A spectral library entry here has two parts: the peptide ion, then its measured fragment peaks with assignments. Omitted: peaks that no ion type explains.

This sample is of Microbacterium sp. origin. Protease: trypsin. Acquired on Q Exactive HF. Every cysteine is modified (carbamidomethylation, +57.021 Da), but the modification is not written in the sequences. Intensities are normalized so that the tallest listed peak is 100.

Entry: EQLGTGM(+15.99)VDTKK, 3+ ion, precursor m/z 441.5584
102.056	18	a1
129.102	57	y1-H2O
130.086	19	y1-NH3
131.082	15	int(GT-CO)
147.113	53	y1
159.076	20	int(GT)
171.113	12	int(LG)
205.064	12	int(GM(+15.99))
230.151	15	int(TK)
240.097	100	b2-H2O
258.107	12	b2
275.207	11	y2
376.255	20	y3
491.283	41	y4
590.350	36	y5
730.408	17	y7-CH4SO
794.406	19	y7
Certainty: very strong, 99%